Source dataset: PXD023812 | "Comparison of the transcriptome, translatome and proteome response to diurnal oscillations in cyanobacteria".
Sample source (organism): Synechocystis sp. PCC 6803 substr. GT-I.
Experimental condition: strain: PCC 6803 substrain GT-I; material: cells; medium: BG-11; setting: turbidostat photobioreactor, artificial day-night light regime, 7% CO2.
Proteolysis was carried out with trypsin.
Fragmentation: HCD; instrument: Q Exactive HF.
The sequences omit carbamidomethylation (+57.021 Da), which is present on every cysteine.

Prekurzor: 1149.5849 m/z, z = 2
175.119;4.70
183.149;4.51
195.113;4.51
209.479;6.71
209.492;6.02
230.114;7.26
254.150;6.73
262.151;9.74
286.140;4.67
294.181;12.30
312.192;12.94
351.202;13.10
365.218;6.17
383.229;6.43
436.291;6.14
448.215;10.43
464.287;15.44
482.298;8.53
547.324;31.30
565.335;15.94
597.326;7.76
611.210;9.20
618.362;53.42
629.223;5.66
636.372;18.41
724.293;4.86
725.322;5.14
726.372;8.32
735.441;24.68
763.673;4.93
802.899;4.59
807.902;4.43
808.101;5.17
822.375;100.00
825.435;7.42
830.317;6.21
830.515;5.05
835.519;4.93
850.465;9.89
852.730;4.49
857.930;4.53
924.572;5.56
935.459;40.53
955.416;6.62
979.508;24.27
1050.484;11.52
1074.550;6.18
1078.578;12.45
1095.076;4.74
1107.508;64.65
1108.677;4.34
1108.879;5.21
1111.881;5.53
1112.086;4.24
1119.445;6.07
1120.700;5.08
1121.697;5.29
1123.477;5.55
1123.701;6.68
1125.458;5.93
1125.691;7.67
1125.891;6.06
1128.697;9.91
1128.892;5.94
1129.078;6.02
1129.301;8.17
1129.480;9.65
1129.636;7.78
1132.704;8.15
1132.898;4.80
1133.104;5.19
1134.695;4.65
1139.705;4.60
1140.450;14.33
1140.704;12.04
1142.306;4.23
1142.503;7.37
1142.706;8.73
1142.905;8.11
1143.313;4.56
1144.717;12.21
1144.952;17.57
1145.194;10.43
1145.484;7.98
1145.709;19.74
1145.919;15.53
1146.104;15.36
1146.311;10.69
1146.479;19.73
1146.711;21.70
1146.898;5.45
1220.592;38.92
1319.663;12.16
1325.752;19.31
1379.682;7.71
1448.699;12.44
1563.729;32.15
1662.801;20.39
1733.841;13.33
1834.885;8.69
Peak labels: 175.12: y(1) +R, 262.15: y(2) +S, 448.22: y(4) +GE, 725.32: y(7) +GGY, 822.38: y(8) +P, 935.46: y(9) +L, 1050.48: y(10) +D, 1107.51: y(11) +G, 1220.59: y(12) +L, 1319.66: y(13) +V, 1448.70: y(14) +E, 1563.73: y(15) +D, 1662.80: y(16) +V, 1733.84: y(17) +A, 1834.89: y(18) +T, 254.15: b(3) +[Delta:H(2)C(2)]-VGA, 351.20: b(4) +P, 464.29: b(5) +L, 565.34: b(6) +T, 636.37: b(7) +A, 735.44: b(8) +V, 850.47: b(9) +D, 979.51: b(10) +E, 1078.58: b(11) +V, 547.32: b(6)-18, 618.36: b(7)-18, 436.29: a(5), 286.14: internal AVD, 294.18: internal PLT-18, 312.19: internal PLT, 383.23: internal APLT, 482.30: internal PLTAV, 597.33: internal PLTAVD
Best candidate: [Delta:H(2)C(2)]-VGAPLTAVDEVLGDLPGGYGESR
P(correct): 90%
Other possibilities: none found
Monoisotopic mass: 2297.1539 Da; Precursor error: +0.6 ppm; Bonds covered: 17 of 22; From protein: Sll0185 protein (sll0185, Q55770); Protein positions: 80-102; Organism: Synechocystis sp.; Residues the ladder does not order: V1-A3, G17-Y19, G20-E21